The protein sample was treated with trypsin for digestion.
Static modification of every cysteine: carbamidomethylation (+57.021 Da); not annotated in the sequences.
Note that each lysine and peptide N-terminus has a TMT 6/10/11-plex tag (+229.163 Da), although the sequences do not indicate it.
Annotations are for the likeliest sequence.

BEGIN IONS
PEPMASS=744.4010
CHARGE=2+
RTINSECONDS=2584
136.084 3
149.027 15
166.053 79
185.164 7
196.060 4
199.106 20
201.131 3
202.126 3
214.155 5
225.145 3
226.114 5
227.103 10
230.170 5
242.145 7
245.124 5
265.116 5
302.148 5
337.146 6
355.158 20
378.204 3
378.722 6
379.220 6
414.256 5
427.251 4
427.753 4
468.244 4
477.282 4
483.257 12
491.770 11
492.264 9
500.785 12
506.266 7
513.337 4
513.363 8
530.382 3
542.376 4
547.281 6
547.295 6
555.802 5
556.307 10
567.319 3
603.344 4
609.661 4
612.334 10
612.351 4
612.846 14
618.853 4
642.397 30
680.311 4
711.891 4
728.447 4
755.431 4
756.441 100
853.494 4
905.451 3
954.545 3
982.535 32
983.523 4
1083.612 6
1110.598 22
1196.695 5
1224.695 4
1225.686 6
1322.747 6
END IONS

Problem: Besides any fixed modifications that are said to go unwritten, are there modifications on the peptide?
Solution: Yes, it bears oxidation on M11.

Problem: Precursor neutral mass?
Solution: 1486.787 Da, the result of (m/z minus 1.00728) times 2.

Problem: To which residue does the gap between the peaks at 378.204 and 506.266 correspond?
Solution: Gap of 128.062 observed, consistent with residue mass 128.059 for glutamine (Q).

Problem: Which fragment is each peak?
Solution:
166.053	y1
199.106	internal-PE-CO
227.103	internal-PE
230.170	intact tag
355.158	internal-PEQ
378.204	y3
468.244	internal-PEQL
506.266	y4
513.363	b3
642.397	b4
728.447	a5
756.441	b5
853.494	b6
954.545	a7
982.535	b7
1110.598	b8
1322.747	b10

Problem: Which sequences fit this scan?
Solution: AVIENPEQLVM(ox)
Confidence: 0.99